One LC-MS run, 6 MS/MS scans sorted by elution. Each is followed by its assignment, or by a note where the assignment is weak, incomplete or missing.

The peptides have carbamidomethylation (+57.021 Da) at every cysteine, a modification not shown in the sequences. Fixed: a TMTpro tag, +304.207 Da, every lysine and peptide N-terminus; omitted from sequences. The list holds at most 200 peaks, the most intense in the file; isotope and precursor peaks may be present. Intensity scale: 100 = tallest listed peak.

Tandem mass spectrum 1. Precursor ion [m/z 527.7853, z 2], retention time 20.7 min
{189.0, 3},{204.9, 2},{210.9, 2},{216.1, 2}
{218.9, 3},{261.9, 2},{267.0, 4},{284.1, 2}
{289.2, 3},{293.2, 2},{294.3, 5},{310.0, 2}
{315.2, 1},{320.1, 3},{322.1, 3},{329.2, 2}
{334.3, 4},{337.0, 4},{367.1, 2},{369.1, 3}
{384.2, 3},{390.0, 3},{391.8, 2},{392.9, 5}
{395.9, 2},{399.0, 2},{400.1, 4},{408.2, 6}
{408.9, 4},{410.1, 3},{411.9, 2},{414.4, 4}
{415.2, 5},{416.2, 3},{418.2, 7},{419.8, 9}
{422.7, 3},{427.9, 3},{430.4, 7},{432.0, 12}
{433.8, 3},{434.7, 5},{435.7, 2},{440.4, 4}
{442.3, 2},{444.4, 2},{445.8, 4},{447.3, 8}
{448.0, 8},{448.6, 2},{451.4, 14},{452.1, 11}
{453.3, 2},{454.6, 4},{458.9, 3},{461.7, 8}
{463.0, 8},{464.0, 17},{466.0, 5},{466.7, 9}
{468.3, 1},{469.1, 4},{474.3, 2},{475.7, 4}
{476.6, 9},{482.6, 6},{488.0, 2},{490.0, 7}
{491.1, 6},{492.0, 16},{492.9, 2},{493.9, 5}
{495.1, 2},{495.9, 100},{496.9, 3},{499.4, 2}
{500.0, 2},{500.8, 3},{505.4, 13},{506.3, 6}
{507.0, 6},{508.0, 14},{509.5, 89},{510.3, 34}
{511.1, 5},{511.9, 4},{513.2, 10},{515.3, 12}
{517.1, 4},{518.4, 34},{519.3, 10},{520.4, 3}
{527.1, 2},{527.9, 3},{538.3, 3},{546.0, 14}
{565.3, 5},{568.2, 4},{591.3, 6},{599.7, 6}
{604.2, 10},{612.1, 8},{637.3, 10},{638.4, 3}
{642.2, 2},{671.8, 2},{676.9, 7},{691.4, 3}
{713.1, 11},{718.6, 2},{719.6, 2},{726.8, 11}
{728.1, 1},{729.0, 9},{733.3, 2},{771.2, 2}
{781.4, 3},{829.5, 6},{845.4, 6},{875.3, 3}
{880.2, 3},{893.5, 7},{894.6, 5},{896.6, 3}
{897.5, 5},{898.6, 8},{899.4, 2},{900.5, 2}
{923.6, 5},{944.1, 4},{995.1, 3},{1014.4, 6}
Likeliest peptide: not identified

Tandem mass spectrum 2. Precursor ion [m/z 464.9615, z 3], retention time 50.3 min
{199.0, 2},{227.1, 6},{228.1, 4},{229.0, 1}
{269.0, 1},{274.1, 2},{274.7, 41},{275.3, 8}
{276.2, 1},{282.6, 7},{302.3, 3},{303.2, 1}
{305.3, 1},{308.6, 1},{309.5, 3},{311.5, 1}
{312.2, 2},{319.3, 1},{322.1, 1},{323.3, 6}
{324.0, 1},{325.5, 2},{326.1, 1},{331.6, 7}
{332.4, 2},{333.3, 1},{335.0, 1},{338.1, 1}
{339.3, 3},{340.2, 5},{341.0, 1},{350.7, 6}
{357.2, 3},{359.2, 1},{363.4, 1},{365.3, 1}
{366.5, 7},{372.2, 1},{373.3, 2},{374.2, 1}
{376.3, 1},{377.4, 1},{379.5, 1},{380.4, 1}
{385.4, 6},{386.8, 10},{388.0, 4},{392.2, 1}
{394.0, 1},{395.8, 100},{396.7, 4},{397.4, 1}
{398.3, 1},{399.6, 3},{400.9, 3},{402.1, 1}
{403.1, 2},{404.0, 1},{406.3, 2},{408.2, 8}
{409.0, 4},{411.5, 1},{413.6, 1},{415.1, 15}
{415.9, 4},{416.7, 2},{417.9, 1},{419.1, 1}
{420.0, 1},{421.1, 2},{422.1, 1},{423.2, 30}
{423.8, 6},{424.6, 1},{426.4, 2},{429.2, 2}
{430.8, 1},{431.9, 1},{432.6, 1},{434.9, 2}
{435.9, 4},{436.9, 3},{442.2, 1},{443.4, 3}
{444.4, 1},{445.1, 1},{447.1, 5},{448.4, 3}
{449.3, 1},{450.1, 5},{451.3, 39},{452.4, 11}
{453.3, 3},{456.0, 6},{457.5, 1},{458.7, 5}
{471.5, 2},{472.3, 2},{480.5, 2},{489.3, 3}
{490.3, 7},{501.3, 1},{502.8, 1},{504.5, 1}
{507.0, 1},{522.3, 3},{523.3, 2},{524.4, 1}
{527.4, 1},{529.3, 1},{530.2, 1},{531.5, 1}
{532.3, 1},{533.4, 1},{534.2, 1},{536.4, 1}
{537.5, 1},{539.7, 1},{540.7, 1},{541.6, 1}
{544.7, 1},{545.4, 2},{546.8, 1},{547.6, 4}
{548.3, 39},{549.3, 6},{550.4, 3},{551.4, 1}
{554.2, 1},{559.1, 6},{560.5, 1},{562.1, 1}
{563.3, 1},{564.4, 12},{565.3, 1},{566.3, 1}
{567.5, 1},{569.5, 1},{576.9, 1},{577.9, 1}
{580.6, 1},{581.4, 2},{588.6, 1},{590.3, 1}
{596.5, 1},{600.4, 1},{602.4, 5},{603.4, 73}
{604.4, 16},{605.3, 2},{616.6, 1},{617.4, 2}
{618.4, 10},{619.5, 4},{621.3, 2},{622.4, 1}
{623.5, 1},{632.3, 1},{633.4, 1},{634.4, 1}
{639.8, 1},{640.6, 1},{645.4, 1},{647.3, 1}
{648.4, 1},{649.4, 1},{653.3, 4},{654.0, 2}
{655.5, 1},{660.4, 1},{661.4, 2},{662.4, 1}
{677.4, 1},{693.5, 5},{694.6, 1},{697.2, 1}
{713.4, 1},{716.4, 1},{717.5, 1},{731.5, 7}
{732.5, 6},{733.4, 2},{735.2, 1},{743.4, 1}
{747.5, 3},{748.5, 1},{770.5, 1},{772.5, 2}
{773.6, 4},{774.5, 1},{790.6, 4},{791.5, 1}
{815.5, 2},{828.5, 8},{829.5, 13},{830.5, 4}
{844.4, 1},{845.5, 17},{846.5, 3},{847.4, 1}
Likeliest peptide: IAENLPK 0.75
Ions assigned:
mz,ion
451.3,y(1)
548.3,y(2)
274.7,y(2)++
489.3,b(2)
618.4,b(3)
845.5,b(5)
423.2,b(5)++
828.5,b(5)-NH3
452.4,y(1) iso1
549.3,y(2) iso1
619.5,b(3) iso1
846.5,b(5) iso1

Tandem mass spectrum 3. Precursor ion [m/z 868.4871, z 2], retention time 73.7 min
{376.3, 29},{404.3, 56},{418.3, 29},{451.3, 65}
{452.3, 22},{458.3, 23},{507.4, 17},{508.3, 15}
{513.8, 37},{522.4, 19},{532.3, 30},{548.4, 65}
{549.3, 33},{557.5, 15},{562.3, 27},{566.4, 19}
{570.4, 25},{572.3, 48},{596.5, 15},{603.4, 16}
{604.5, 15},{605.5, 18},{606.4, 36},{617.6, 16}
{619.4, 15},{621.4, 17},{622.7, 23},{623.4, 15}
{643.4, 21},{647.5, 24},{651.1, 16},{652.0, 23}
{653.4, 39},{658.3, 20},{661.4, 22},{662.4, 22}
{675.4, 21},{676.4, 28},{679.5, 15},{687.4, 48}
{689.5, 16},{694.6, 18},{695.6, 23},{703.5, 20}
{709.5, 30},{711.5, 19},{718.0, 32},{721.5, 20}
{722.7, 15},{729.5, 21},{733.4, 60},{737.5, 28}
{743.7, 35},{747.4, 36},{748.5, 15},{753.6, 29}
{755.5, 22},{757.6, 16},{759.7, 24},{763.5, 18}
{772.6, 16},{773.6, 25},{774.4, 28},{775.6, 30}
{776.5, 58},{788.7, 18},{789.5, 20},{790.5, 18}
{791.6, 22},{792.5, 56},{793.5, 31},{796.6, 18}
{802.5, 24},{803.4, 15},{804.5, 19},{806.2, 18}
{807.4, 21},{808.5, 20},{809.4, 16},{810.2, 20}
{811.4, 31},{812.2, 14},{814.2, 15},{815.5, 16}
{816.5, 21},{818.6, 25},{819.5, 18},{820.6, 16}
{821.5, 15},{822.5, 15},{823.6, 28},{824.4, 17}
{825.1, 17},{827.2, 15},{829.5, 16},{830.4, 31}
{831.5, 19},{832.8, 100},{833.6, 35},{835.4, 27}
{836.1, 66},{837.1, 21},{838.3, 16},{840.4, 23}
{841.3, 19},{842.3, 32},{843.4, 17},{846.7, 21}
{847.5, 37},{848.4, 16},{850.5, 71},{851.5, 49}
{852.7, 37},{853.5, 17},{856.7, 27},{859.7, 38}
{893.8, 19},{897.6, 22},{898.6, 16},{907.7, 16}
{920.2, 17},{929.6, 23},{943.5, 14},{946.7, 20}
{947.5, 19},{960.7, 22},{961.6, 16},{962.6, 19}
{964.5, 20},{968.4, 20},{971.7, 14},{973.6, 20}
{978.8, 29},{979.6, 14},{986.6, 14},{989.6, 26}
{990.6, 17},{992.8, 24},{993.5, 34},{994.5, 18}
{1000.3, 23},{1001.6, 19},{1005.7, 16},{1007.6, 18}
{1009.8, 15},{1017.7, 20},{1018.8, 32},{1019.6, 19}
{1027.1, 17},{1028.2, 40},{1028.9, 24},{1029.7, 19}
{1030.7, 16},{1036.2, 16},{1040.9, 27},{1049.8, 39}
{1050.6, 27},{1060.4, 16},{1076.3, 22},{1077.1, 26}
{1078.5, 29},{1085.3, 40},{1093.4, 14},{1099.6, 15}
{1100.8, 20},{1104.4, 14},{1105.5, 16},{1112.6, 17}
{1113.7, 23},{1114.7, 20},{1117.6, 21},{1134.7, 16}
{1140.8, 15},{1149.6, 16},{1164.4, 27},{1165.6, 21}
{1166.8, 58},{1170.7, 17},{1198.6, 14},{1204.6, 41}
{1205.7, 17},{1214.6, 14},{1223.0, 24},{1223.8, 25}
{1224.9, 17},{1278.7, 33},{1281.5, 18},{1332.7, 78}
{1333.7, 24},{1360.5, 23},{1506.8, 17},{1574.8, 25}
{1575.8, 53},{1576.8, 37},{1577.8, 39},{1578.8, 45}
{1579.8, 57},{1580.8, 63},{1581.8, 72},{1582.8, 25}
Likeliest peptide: VQSQLSMAEAVLR 0.30
Ions assigned:
mz,ion
458.3,y(4)
658.3,y(6)
789.5,y(7)
989.6,y(9)
1117.6,y(10)
1204.6,y(11)
1332.7,y(12)
404.3,b(1)
532.3,b(2)
619.4,b(3)
747.4,b(4)
1078.5,b(7)
1149.6,b(8)
1278.7,b(9)
929.6,b(6)-H2O
376.3,a(1)
859.7,prec-H2O++
748.5,b(4) iso1
990.6,y(9) iso1
1205.7,y(11) iso1
1333.7,y(12) iso1

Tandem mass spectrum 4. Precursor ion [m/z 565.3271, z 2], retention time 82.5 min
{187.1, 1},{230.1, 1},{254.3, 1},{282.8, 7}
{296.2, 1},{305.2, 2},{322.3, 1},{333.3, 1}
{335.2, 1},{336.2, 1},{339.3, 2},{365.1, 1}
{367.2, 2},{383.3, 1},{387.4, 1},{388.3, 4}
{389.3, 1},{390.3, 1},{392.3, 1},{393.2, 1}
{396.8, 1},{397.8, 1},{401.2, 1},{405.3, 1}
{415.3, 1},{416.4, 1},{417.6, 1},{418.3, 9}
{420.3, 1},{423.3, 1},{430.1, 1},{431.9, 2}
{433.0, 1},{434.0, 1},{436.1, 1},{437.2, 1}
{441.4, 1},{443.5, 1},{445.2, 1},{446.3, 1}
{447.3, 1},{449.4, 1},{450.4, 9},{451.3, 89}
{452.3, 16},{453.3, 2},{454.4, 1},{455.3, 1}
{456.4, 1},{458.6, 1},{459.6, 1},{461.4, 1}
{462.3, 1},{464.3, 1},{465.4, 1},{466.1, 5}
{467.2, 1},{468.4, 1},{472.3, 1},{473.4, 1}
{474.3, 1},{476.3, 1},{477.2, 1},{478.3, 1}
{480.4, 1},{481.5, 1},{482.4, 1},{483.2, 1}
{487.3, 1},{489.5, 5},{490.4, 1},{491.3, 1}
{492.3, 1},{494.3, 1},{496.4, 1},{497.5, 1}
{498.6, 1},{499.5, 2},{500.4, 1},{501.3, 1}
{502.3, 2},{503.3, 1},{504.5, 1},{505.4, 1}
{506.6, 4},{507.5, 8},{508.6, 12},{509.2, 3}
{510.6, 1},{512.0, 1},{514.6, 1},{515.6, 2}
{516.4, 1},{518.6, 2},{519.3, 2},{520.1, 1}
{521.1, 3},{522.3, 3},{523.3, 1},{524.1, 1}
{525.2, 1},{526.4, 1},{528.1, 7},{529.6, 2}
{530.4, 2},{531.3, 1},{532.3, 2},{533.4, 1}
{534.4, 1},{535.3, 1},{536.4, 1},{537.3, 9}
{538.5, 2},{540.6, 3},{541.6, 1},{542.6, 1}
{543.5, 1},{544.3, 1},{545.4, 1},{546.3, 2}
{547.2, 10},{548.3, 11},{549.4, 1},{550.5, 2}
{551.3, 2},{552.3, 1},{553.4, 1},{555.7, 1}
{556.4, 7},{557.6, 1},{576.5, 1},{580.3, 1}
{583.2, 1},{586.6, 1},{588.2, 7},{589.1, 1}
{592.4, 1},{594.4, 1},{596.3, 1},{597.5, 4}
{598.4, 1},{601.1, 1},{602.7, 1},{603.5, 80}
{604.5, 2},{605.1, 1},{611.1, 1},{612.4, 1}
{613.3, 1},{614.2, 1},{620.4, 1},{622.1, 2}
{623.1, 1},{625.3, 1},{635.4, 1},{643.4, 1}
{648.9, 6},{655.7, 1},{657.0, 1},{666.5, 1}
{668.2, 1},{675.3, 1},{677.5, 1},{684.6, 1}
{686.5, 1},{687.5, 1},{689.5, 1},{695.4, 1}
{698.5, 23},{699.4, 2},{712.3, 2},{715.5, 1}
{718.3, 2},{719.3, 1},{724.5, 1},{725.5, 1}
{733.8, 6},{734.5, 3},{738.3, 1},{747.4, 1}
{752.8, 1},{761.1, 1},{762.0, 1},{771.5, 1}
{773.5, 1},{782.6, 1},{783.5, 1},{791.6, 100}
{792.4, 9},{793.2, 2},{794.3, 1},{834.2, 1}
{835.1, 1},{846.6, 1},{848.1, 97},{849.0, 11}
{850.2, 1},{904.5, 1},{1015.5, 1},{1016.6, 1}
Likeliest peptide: no peptide assigned

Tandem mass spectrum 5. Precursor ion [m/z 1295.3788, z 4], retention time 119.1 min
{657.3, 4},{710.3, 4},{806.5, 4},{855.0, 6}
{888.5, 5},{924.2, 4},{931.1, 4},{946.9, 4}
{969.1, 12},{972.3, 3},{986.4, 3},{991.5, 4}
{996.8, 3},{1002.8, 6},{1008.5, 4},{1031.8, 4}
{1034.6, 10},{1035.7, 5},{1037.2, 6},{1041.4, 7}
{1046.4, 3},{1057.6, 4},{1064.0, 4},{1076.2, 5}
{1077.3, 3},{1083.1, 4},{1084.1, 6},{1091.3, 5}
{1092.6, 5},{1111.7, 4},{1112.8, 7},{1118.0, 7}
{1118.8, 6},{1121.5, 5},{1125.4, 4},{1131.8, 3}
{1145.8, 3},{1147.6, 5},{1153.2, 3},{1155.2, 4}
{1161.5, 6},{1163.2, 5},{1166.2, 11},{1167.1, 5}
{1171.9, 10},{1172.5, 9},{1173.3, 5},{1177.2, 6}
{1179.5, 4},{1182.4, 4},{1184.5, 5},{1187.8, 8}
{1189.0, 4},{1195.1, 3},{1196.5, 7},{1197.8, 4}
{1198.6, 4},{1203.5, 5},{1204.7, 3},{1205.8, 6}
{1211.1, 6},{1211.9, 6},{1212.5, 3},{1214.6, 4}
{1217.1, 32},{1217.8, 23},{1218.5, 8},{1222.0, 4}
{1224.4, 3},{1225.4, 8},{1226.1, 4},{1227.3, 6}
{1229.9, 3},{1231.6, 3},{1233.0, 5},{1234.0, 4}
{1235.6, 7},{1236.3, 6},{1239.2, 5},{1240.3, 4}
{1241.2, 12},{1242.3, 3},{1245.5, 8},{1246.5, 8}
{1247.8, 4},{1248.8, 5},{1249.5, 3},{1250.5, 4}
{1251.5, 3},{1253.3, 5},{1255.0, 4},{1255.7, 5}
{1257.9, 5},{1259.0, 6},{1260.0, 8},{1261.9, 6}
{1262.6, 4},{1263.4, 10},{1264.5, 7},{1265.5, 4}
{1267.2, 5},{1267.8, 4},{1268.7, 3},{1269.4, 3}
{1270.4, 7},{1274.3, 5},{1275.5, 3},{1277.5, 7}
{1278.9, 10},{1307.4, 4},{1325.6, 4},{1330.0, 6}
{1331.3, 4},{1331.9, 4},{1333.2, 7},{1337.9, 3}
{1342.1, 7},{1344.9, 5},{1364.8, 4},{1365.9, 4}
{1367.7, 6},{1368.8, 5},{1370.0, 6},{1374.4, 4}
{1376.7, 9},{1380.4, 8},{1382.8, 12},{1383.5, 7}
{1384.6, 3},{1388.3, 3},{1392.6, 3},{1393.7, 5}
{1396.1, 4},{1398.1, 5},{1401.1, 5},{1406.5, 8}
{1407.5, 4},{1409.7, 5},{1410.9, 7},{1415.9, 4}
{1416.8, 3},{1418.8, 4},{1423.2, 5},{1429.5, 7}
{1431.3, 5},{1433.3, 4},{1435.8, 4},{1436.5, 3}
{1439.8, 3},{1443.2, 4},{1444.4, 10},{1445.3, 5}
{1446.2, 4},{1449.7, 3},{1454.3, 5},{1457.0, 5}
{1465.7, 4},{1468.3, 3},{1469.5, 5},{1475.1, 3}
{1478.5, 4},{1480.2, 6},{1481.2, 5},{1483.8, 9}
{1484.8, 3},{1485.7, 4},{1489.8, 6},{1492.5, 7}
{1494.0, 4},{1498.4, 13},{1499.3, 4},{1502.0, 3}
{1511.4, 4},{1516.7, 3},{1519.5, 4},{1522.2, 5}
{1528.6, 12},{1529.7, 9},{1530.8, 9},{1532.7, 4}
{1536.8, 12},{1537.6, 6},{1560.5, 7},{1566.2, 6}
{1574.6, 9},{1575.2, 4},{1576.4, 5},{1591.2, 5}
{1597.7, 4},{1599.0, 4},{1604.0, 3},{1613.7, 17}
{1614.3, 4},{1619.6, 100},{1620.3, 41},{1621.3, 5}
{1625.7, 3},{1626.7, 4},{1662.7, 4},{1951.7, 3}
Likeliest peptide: unknown

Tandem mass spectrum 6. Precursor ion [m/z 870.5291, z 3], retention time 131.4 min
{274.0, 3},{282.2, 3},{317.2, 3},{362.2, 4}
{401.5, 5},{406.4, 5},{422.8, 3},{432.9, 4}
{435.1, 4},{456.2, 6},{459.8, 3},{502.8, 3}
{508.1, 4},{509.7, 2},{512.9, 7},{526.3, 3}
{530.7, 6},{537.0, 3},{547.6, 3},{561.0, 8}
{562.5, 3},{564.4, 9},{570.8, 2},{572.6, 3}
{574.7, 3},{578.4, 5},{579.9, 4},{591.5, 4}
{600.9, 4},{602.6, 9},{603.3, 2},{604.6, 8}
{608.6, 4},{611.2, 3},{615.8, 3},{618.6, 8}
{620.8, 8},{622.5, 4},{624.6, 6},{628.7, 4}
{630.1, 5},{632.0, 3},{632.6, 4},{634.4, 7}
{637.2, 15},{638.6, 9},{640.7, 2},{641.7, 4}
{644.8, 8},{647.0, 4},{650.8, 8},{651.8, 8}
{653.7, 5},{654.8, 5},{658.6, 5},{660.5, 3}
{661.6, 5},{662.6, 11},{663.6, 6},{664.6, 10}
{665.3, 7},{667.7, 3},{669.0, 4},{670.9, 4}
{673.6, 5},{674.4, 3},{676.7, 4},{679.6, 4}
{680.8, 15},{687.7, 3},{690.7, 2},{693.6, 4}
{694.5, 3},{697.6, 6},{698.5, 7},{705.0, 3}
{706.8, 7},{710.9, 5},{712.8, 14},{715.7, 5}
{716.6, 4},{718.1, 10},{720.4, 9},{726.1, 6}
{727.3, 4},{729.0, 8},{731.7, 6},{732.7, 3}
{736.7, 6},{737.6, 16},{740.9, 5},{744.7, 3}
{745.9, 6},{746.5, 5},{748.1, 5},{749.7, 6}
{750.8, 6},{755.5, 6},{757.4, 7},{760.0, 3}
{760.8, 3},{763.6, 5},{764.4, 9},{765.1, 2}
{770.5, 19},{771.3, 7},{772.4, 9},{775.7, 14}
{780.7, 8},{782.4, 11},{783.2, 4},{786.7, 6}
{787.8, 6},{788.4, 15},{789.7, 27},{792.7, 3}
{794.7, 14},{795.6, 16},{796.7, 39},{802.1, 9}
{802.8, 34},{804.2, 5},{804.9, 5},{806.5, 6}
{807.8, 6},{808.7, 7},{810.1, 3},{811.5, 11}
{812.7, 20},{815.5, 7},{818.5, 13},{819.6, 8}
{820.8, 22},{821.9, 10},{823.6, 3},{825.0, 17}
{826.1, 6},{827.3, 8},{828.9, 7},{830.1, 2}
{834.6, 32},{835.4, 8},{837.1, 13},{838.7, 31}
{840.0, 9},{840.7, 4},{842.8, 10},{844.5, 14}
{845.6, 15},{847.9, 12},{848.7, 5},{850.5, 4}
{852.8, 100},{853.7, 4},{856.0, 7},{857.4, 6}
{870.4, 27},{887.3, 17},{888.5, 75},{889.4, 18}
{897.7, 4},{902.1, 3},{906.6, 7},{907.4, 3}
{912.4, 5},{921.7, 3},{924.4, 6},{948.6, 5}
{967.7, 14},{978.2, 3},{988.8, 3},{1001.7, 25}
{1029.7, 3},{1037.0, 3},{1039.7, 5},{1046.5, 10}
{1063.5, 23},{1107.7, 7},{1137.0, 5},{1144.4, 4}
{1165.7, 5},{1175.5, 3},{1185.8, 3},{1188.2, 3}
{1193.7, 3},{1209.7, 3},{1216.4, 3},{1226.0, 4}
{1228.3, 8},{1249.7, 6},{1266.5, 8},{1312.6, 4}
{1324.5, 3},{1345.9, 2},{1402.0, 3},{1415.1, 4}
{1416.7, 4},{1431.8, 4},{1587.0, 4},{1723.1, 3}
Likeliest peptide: unknown

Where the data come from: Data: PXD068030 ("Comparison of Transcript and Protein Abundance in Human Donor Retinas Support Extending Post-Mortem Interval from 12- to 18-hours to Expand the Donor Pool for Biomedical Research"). The sample was taken from Homo sapiens. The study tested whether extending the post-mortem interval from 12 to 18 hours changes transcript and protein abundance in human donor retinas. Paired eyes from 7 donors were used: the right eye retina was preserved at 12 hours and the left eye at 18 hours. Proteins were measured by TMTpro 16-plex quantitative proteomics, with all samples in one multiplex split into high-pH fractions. Digest: trypsin. The spectra come from Orbitrap Eclipse, and fragmentation was by CID. Fragment tolerance: 0.5 m/z.